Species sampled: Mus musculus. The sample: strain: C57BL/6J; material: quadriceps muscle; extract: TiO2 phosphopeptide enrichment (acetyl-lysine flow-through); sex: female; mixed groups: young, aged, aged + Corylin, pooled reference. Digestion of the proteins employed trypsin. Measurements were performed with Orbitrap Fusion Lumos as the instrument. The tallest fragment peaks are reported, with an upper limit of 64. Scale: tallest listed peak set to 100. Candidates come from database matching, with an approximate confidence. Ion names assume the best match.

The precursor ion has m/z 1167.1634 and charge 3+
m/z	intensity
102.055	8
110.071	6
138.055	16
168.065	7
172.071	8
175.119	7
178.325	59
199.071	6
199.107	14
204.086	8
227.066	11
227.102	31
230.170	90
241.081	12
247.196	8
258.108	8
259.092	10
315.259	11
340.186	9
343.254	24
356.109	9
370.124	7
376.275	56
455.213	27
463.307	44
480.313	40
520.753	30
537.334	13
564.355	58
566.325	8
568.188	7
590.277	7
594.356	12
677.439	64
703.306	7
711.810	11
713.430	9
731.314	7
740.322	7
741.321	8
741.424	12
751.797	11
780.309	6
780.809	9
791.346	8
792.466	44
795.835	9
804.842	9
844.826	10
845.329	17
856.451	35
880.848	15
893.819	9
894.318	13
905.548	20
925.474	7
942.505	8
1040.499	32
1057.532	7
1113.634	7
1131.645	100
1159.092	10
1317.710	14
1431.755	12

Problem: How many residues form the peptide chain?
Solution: 27 residues.

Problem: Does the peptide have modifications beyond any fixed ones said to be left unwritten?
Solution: Yes, this peptide has a TMT 6/10/11-plex tag on the N-terminus, phosphorylation on S7, methylthio (MMTS) blocking on C9, phosphorylation on S10 and a TMT 6/10/11-plex tag on K27.

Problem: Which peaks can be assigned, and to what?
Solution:
ion	m/z
y_1	376.275
y_2	463.307
y_3	564.355
y_4	677.439
y_5	792.466
y_6	905.548
y_8	1131.645
y_8++	566.325
y_10	1317.710
y_11	1431.755
b_1	343.254
b_2	480.313
b_3	537.334
b_4	594.356
b_5	741.424
b_6	856.451
y_8-H2O	1113.634
b_7-H3PO4	925.474
b_8-H3PO4	1040.499
b_8-H3PO4++	520.753
b_14-H3PO4++	893.819
a_1	315.259
a_5	713.430
int(NG)	172.071
int(EP-CO)	199.107
int(EP)	227.102
int(GEA)	258.108
int(PEL)	340.186
int(PELD)	455.213
imm. E	102.055
imm. H	110.071
tag ion	230.170
b_14-H3PO4++ isotope	894.318

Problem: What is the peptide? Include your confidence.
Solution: [+229.1629]-LHGGFDS[+79.9663]DC[+45.9877]S[+79.9663]EDGEALNGEPELDLTSK[+229.1629] (confidence 0.99)

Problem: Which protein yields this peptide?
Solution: GTP-binding protein 1 (Gtpbp1, O08582), residues 38 to 64.

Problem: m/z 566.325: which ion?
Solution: m/z 566.325, ion y_8++, the last 8 residues (PELDLTSK), charge 2+.

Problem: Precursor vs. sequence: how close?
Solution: A theoretical m/z of 1167.1623 puts the error at +0.9 ppm.